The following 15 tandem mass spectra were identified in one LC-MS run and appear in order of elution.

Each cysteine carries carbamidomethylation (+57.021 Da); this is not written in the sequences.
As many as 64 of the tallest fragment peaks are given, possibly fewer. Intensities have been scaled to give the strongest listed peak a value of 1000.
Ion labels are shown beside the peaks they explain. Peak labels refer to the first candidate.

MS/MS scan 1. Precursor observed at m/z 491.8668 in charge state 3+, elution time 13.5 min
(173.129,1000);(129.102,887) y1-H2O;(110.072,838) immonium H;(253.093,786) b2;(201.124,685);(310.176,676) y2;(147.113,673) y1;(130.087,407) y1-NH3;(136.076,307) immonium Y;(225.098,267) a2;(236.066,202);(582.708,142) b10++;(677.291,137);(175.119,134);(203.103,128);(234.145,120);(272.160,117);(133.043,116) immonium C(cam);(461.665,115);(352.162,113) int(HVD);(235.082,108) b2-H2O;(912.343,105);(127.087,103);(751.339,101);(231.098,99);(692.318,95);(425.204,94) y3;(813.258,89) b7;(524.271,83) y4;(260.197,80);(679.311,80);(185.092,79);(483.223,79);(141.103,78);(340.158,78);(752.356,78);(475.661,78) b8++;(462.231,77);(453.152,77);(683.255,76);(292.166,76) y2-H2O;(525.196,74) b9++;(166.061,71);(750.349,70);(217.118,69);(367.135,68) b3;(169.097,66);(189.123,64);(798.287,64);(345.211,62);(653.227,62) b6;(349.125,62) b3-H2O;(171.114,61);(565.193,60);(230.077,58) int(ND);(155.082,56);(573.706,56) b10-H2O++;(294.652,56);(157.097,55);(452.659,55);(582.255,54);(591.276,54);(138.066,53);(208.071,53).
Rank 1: DHNDGNCHVDYK (0.99)

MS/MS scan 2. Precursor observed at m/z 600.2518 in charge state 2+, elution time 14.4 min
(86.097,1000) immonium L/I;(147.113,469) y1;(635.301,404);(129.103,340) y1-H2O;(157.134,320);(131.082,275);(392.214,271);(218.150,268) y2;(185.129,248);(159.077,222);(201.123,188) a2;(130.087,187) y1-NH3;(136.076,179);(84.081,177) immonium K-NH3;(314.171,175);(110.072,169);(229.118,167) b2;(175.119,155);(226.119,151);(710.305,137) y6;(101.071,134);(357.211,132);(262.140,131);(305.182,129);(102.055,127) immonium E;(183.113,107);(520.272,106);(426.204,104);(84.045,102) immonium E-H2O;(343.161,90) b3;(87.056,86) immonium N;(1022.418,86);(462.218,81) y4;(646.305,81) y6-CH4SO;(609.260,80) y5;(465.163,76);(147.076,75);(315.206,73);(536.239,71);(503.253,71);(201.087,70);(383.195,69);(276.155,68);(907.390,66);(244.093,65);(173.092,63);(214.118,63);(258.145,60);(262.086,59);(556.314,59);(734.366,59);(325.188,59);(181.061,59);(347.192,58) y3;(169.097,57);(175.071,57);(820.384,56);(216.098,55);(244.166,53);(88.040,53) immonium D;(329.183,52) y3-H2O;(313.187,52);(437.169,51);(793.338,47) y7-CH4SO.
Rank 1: LDNM(+15.99)TM(+15.99)DEAK (0.99)

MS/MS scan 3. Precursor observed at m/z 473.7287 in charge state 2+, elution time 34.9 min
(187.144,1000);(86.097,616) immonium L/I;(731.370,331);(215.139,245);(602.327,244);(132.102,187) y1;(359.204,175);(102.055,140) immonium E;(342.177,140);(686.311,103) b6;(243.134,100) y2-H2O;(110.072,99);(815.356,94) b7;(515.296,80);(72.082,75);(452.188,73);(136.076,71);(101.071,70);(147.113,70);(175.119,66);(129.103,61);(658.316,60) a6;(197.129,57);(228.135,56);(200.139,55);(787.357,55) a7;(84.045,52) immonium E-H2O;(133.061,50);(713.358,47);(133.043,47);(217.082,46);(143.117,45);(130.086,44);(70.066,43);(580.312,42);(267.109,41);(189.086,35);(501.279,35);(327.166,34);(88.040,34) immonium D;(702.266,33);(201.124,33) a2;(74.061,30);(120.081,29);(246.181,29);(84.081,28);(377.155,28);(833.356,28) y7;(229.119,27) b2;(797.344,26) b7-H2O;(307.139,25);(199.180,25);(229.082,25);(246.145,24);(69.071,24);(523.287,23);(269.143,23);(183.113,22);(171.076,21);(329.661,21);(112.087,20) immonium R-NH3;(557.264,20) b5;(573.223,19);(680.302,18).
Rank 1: IDRDGEEL (0.95)
Probably co-isolated: HEQGIDCGGGYVK [z=3] - 147.113 = y1; 246.181 = y2; 267.109 = b2; 452.188 = b4; 523.287 = y5; 580.312 = y6; 680.302 = b6

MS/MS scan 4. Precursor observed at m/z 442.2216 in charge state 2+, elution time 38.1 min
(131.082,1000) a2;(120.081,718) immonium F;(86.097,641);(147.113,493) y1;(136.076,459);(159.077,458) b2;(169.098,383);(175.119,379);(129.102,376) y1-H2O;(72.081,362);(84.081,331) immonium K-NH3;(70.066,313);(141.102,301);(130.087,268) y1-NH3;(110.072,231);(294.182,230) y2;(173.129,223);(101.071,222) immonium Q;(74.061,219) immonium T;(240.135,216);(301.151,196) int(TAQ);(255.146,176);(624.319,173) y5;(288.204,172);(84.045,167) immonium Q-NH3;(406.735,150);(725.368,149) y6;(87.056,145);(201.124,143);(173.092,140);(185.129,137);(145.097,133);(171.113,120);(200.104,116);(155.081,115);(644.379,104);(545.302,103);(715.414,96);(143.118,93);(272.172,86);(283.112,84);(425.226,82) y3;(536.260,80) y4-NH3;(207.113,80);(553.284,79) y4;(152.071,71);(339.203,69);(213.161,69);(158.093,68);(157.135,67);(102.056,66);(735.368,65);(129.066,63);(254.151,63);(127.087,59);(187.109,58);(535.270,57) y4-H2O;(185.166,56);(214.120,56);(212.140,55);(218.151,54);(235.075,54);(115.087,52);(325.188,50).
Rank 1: SATAQMFK (0.99)

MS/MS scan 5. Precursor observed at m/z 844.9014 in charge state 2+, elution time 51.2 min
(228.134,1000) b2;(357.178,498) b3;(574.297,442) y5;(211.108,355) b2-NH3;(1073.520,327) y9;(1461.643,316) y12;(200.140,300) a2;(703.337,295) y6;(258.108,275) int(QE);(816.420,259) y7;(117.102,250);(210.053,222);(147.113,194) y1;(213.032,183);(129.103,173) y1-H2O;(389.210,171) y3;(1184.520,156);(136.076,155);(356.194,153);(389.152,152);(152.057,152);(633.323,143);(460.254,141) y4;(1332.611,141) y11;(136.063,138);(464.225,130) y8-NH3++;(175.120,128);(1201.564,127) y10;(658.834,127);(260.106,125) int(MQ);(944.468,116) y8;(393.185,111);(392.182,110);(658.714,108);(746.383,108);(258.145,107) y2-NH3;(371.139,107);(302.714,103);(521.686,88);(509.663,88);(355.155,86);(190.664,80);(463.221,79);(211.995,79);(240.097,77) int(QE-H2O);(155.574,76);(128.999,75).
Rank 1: VQEMQEQLENANQK (0.99)

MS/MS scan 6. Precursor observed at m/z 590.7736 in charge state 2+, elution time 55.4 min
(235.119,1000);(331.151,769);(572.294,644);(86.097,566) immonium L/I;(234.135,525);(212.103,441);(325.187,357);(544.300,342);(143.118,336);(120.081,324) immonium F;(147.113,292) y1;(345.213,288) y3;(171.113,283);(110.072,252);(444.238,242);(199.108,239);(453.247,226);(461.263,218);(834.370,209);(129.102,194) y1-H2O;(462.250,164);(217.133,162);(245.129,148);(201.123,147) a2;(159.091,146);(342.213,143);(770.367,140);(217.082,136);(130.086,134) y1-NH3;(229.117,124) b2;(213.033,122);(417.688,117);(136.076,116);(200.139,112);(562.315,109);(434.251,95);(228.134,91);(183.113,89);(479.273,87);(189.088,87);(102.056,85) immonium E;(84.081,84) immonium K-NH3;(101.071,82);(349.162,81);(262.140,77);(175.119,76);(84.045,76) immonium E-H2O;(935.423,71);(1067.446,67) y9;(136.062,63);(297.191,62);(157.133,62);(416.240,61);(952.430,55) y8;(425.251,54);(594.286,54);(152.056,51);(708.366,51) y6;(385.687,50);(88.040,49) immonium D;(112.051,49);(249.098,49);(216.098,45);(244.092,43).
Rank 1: LDEDESFPTK (0.99)

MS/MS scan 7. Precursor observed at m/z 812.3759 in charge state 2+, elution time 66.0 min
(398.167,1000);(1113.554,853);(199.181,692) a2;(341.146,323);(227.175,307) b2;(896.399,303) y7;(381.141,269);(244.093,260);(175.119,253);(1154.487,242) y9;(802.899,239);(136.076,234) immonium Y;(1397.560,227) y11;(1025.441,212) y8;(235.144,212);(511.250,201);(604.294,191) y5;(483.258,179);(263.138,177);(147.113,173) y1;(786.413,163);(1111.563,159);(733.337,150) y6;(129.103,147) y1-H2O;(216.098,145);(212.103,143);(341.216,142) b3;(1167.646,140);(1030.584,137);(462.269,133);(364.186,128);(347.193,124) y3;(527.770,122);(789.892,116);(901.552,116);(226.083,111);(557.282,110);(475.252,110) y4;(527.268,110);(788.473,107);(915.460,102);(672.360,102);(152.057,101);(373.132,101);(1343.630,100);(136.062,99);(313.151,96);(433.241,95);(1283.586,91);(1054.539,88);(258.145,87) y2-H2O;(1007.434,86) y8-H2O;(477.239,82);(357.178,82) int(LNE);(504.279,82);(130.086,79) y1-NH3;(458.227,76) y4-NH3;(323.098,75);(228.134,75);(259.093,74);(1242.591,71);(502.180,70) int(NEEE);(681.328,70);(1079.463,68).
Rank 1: LLNEEEYEEQAEK (0.99)

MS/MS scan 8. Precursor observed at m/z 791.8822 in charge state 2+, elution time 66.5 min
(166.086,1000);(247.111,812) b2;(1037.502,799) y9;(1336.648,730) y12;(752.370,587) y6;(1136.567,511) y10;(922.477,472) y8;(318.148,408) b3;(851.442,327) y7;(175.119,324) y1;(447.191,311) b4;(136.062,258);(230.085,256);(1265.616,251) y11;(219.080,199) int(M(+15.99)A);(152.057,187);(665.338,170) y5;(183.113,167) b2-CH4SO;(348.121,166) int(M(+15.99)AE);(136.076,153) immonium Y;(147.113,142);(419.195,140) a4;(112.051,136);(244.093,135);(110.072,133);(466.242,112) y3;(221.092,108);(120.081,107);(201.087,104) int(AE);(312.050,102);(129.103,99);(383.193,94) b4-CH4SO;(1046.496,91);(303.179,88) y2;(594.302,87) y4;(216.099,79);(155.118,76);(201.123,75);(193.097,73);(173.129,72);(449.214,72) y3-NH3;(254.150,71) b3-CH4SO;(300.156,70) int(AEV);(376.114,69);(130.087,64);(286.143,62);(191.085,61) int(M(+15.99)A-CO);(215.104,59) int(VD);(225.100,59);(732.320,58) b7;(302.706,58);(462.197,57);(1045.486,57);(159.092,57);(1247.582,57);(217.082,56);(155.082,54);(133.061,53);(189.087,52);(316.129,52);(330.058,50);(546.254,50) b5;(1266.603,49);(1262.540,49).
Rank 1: VM(+15.99)AEVDAVSAQYQR (0.99)

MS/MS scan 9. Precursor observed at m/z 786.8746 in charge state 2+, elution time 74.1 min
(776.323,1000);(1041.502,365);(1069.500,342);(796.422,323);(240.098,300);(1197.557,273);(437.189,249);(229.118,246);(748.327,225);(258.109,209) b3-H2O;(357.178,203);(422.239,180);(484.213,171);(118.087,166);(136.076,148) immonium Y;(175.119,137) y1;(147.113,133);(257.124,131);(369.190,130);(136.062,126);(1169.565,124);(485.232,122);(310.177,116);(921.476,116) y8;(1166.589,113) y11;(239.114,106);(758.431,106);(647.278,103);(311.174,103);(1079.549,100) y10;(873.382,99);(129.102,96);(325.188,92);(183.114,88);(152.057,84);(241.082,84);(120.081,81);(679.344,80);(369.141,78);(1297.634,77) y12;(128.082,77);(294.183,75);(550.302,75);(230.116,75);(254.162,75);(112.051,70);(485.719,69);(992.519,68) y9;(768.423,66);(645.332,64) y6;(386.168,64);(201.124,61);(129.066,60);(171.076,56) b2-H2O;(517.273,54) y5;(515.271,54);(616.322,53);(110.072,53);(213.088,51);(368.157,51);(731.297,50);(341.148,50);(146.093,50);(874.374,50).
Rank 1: TSSMSSAYLQGDVAR (0.90)

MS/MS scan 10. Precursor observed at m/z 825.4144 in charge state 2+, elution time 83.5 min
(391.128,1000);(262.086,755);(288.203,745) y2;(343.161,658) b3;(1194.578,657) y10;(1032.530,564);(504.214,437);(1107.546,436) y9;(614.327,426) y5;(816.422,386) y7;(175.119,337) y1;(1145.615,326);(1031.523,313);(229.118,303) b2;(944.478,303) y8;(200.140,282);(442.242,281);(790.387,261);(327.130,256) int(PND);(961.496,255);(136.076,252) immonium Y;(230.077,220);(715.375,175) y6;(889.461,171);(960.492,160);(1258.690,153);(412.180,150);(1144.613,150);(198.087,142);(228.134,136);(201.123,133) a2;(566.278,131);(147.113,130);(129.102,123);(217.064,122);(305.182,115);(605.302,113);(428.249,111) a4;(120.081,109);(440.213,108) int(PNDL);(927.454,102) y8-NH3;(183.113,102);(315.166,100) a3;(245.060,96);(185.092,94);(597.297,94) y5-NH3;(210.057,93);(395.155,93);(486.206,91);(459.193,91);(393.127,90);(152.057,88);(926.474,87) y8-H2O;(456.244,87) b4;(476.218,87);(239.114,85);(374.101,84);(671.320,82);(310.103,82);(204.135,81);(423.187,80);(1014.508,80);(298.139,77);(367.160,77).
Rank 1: IDNLSYQTTPNDLR (0.99)

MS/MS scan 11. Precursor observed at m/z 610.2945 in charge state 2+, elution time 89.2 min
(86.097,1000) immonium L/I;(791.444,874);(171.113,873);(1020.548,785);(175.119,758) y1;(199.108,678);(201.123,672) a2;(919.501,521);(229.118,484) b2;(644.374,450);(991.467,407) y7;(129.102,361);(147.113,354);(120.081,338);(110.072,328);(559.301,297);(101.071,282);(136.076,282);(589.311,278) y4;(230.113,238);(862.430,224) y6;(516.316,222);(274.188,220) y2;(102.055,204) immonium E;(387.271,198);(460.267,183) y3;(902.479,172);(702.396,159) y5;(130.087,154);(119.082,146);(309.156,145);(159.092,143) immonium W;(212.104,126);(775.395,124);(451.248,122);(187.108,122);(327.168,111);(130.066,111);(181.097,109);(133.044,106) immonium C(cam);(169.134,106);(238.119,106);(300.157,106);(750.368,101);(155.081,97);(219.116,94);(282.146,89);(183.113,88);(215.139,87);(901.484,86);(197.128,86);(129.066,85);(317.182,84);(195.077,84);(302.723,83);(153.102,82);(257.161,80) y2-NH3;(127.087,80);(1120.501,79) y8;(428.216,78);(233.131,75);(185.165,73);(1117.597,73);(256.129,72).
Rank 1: VEECIEWVR (0.99)

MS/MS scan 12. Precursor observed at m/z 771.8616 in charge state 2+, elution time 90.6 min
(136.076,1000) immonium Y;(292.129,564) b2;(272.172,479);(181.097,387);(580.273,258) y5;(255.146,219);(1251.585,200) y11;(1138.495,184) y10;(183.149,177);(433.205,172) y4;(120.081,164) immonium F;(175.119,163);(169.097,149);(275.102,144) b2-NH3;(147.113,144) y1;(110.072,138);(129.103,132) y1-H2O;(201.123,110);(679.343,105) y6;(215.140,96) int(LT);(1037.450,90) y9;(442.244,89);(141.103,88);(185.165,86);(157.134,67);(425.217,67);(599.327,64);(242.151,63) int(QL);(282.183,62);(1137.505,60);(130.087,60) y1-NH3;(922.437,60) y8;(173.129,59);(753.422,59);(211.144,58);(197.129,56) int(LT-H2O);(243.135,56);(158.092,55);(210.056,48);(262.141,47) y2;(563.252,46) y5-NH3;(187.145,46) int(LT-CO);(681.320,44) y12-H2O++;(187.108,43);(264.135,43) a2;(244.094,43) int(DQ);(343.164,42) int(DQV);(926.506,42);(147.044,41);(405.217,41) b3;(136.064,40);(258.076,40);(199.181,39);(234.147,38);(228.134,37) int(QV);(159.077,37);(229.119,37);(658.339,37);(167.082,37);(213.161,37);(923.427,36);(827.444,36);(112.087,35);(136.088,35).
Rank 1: YQLTDDQVFGNDK (0.99)

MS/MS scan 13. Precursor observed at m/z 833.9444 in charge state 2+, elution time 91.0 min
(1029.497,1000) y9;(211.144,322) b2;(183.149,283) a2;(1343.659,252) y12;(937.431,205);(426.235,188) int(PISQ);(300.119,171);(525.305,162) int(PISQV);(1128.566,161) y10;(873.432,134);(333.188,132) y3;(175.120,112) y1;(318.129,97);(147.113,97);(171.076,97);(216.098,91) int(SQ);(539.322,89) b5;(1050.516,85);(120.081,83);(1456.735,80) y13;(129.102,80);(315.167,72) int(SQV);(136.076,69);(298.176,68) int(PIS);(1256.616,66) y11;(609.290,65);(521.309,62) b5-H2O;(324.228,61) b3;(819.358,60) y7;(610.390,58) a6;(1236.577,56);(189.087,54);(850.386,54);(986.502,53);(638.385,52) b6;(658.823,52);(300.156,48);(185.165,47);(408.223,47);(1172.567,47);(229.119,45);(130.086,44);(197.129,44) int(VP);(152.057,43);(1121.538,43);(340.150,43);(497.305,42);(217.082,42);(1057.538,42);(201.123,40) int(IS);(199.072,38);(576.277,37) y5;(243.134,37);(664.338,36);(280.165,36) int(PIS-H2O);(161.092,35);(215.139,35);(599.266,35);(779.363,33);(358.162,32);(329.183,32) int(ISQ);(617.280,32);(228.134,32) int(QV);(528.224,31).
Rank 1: IPISQVPLNEQDASR (0.99)

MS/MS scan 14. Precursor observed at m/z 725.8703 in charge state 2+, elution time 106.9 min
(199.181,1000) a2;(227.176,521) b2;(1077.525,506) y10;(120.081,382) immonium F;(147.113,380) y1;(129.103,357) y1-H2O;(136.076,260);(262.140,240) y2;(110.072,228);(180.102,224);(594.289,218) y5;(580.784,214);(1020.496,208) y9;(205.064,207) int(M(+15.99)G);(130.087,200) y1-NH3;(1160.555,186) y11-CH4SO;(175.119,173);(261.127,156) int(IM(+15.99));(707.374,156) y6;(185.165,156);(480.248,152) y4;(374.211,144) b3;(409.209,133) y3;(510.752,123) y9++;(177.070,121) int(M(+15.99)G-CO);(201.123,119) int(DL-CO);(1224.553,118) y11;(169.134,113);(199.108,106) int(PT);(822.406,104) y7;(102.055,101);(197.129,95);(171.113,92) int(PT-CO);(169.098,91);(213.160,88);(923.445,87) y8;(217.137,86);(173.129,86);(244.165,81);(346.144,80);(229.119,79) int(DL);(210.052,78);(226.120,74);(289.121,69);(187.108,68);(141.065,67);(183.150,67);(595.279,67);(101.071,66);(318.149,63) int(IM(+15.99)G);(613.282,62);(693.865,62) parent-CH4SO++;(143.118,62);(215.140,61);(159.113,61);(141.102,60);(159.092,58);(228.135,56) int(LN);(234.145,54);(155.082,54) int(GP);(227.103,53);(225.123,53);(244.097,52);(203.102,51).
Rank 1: IIM(+15.99)GPTDLNAFDK (0.99)

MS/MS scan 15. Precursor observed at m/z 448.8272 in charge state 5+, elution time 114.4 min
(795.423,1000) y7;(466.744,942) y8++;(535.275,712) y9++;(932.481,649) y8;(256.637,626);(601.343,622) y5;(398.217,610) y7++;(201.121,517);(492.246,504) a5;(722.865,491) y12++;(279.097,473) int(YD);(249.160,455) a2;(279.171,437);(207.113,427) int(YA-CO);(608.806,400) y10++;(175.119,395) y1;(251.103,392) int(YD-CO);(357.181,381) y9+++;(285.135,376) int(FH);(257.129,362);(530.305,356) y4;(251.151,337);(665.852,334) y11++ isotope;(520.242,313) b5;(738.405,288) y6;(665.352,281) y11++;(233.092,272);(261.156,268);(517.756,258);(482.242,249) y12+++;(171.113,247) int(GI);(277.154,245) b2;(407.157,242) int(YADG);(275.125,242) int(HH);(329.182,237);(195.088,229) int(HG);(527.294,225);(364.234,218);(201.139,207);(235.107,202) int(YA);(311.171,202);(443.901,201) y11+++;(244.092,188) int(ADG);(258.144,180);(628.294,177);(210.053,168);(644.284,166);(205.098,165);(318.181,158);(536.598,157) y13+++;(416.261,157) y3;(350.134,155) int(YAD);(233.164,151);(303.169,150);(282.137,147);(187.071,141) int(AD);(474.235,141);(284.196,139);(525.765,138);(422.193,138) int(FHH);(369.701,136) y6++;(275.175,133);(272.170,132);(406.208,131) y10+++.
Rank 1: IYADGIYDLFHHGHANQLR (0.99)

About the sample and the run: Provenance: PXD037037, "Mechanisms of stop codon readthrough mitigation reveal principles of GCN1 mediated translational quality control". Species listed for the study: Caenorhabditis elegans and Homo sapiens. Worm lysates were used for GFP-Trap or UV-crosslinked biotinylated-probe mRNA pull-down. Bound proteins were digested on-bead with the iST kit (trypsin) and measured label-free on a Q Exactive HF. The proteins had been digested by trypsin. Fragment spectra were generated by HCD and measured on Q Exactive HF.